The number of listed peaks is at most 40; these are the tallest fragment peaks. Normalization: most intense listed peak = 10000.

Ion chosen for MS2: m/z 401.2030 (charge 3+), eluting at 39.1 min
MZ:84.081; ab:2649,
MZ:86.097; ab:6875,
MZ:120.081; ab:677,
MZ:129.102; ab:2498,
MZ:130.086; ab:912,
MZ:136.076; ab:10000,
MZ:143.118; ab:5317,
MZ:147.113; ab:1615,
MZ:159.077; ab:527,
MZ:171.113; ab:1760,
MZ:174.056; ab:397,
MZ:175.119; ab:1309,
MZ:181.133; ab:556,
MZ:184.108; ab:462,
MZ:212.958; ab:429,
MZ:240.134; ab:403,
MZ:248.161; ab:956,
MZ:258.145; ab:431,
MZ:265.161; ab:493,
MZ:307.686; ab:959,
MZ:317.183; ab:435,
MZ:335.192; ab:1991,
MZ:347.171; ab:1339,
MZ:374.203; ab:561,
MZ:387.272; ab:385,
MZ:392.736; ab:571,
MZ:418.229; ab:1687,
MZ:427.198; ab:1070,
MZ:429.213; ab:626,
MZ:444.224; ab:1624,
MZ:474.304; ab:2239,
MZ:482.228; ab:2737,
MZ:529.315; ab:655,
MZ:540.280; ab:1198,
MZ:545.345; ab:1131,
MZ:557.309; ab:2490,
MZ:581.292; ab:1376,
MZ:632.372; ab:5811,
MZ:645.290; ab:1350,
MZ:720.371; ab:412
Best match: KW(+31.99)PLYM(+15.99)STK
Certainty: highly likely
Next best: nothing close
Modified residues: dioxidation on W2 and oxidation on M6
Calculated monoisotopic mass: 1200.5849 Da
Mass error: +1.9 ppm
Cleavages seen: 7 of 8
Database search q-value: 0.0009
From protein: Isocitrate dehydrogenase [NADP], mitochondrial (IDH2, Q04467)
Protein positions: 243-251
Species: Bos taurus
Precursor neutral mass: 1200.587 Da
Interpreted peaks: [(84.08, "imm(K-NH3)"), (86.10, "imm(L/I)"), (129.10, "y1-H2O"), (130.09, "y1-NH3"), (136.08, "imm(Y)"), (147.11, "y1"), (248.16, "y2"), (317.18, "y3-H2O"), (335.19, "y3"), (347.17, "b2"), (418.23, "y4-CH4SO"), (427.20, "b3-NH3"), (429.21, "int. W(+31.99)PL"), (444.22, "b3"), (482.23, "y4"), (529.32, "a4"), (540.28, "b4-NH3"), (557.31, "b4"), (581.29, "y5-CH4SO"), (645.29, "y5"), (720.37, "b5")]

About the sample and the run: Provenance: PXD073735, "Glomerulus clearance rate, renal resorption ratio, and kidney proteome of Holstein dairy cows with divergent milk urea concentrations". Organism(s): Bos taurus. Experimental condition: strain: German Holstein; material: kidney cortex and medulla; medium: total mixed ration, 15% crude protein. Protein cleavage by trypsin. Measurements were performed with Q Exactive HF as the instrument.